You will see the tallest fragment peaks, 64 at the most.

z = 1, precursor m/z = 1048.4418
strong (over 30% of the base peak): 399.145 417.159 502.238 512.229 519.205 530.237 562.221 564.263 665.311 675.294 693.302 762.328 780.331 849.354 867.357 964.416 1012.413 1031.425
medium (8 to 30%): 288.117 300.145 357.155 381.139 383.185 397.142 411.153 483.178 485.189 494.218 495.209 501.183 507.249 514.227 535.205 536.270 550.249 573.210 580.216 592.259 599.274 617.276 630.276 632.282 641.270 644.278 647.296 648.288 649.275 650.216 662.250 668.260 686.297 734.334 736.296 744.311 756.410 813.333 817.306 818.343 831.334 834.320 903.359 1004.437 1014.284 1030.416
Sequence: ETGELYSSY - 99%
Modifications: none
Bonds covered: 7 of 8
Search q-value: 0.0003
Neutral mass: 1047.435 Da
Marked peaks: 693.302 b6 | 512.229 b5-H2O | 762.328 b7-H2O | 675.294 b6-H2O | 665.311 a6 | 1031.425 prec-NH3 | 530.237 b5 | 780.331 b7 | 417.159 b4 | 399.145 b4-H2O | 849.354 b8-H2O | 502.238 a5 | 867.357 b8 | 519.205 y4 | 818.343 y7 | 632.282 y5 | 1030.416 prec-H2O | 501.183 y4-H2O | 288.117 b3

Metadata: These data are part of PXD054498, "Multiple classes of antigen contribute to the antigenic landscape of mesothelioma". The specimen is from Homo sapiens. Sample conditions: material: pleural effusion cells; clinical group: epithelioid malignant pleural mesothelioma; extract: HLA class I peptides (W6/32 immunoprecipitation). Was there a digestion step? No, the peptides were measured without protease treatment. Instrument for these spectra: Bruker Daltonics timsTOF series.